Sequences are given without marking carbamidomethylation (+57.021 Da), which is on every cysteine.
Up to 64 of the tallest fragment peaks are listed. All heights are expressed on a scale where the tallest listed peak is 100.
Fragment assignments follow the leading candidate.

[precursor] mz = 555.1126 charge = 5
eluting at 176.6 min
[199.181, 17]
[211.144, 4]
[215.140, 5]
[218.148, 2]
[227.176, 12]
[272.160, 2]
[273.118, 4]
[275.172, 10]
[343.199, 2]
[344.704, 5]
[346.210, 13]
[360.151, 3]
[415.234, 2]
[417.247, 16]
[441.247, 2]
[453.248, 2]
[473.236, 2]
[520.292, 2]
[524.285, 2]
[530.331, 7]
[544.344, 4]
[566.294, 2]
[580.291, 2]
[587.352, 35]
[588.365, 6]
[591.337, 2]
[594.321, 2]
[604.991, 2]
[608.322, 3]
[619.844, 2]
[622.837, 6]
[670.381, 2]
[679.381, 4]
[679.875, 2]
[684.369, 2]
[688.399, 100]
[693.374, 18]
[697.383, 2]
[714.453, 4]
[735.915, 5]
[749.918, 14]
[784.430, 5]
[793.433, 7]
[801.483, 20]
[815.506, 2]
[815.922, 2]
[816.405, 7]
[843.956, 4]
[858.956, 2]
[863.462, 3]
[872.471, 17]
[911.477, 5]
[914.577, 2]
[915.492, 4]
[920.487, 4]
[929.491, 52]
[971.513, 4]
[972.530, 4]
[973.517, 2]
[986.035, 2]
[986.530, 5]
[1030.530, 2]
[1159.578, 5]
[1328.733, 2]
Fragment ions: y2 +AK = 218.148, y3 +G = 275.172, y4 +A = 346.210, y5 +A = 417.247, y6 +L = 530.331, y7 +G = 587.352, y8 +T = 688.399, y8++ = 344.704, y9 +I = 801.483, y10 +I = 914.577, b2 +IL = 227.176, b8 = 971.513, b10++ +PL = 591.337, b11 +F = 1328.733, b12++ +G = 693.374, b13++ +I = 749.918, b14++ +S = 793.433, b15++ +T = 843.956, b16++ +G = 872.471, b17++ +N = 929.491, b18++ +I = 986.035, b12-H2O++ = 684.369, b14-H2O++ = 784.430, b16-H2O++ = 863.462, b17-H2O++ = 920.487, a2 = 199.181, internal-PL = 211.144, internal-IT = 215.140, internal-ITG = 272.160, internal-TGN = 273.118, internal-TGLA = 343.199, internal-STGN = 360.151, internal-PLFG = 415.234
Shortlist: {"ILESDRKEPLFGISTGNIITGLAAGAK": "confident"}
Modified residues: none | Theoretical neutral mass: 2770.5229 Da | Precursor error: +1.3 ppm | Matched intensity: 81% | Backbone bonds with an ion: 18 of 26 | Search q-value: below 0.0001 | Neutral mass: 2770.527 Da

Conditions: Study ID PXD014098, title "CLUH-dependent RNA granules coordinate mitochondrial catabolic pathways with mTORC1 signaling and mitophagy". In terms of species, the sample is from Mus musculus. Experimental condition: material: primary hepatocytes; genotype: liver-specific Cluh knockout. Protease used: trypsin. The peptide ions were fragmented by HCD; the mass spectrometer was Q Exactive.